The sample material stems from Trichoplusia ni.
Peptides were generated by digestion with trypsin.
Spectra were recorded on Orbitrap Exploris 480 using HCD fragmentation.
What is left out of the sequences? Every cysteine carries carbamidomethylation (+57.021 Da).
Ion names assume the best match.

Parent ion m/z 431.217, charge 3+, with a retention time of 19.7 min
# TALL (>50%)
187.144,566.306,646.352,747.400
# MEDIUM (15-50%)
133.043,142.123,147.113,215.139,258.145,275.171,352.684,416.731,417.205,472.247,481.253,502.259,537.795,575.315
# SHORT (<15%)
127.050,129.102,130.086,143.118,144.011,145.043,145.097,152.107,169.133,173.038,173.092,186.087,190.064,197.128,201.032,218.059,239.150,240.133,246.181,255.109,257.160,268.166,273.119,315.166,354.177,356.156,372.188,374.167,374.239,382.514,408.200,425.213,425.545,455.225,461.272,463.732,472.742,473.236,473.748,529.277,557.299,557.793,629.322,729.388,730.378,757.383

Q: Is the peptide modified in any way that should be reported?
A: No, there is none to report.

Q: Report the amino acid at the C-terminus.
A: Residue: lysine (K).

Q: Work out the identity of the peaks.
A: {"y1": 147.113, "y6^2": 416.731, "y7^2": 481.253, "y8^2": 537.795, "y9^2": 566.306, "b2": 218.059, "y1-H2O": 129.102, "y1-NH3": 130.086, "y7-H2O^2": 472.247, "y7-NH3^2": 472.742, "y8-NH3^2": 529.277, "y9-H2O^2": 557.299, "y9-NH3^2": 557.793, "a1": 133.043, "a2": 190.064, "p-H2O^3": 425.213, "p-NH3^3": 425.545}

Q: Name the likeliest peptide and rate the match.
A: CGLECRVNRK
Certainty: confident

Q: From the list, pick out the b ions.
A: b2.

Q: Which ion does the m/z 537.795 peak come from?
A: At m/z 537.795 the ion is y8^2, which denotes the last 8 residues (LECRVNRK), charge 2+.

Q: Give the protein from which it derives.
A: ARL14 effector protein isoform X1 (LOC113501780, A0A7E5WDQ5), residues 129 to 138.

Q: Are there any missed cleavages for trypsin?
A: Missed cleavages: 2; C-terminal to R6 and R9.